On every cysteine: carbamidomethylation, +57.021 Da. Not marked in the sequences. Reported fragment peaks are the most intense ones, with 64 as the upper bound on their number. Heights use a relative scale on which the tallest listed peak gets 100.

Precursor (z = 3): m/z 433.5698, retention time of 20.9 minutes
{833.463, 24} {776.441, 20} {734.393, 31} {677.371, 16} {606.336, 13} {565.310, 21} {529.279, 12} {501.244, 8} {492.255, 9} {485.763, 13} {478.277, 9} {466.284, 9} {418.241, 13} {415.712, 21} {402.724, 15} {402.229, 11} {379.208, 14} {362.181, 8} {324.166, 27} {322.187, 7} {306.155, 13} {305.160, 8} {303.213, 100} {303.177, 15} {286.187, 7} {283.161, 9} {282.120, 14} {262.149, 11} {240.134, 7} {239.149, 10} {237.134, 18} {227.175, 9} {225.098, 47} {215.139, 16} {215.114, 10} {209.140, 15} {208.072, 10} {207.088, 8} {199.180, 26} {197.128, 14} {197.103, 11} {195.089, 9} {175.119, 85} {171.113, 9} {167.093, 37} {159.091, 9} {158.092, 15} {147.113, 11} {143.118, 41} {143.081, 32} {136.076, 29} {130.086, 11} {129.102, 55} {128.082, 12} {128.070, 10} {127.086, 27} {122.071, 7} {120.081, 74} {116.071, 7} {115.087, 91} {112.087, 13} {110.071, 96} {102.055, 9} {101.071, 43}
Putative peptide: AAVSHVNQVFRA
Conf.: toss-up, 50%
Could also be: something unlisted [toss-up, 50%]
Neutral mass: 1297.688 Da
Matched peaks:
{833.463, 24}[y7] {776.441, 20}[unassigned] {734.393, 31}[y6] {677.371, 16}[unassigned] {606.336, 13}[unassigned] {565.310, 21}[b6] {529.279, 12}[y9²⁺] {501.244, 8}[unassigned] {492.255, 9}[unassigned] {485.763, 13}[y8²⁺] {478.277, 9}[unassigned] {466.284, 9}[unassigned] {418.241, 13}[unassigned] {415.712, 21}[unassigned] {402.724, 15}[unassigned] {402.229, 11}[unassigned] {379.208, 14}[unassigned] {362.181, 8}[unassigned] {324.166, 27}[internal VSH] {322.187, 7}[unassigned] {306.155, 13}[internal VSH-H2O] {305.160, 8}[unassigned] {303.213, 100}[unassigned] {303.177, 15}[unassigned] {286.187, 7}[unassigned] {283.161, 9}[b6²⁺] {282.120, 14}[unassigned] {262.149, 11}[unassigned] {240.134, 7}[unassigned] {239.149, 10}[unassigned] {237.134, 18}[unassigned] {227.175, 9}[unassigned] {225.098, 47}[unassigned] {215.139, 16}[unassigned] {215.114, 10}[unassigned] {209.140, 15}[unassigned] {208.072, 10}[unassigned] {207.088, 8}[unassigned] {199.180, 26}[unassigned] {197.128, 14}[unassigned] {197.103, 11}[unassigned] {195.089, 9}[unassigned] {175.119, 85}[unassigned] {171.113, 9}[unassigned] {167.093, 37}[unassigned] {159.091, 9}[unassigned] {158.092, 15}[unassigned] {147.113, 11}[unassigned] {143.118, 41}[unassigned] {143.081, 32}[b2] {136.076, 29}[unassigned] {130.086, 11}[unassigned] {129.102, 55}[unassigned] {128.082, 12}[unassigned] {128.070, 10}[unassigned] {127.086, 27}[unassigned] {122.071, 7}[unassigned] {120.081, 74}[Imm-F] {116.071, 7}[unassigned] {115.087, 91}[a2] {112.087, 13}[Imm-R-NH3] {110.071, 96}[Imm-H] {102.055, 9}[unassigned] {101.071, 43}[Imm-Q]

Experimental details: The enzyme used for digestion was trypsin. Tandem mass spectra were obtained by HCD.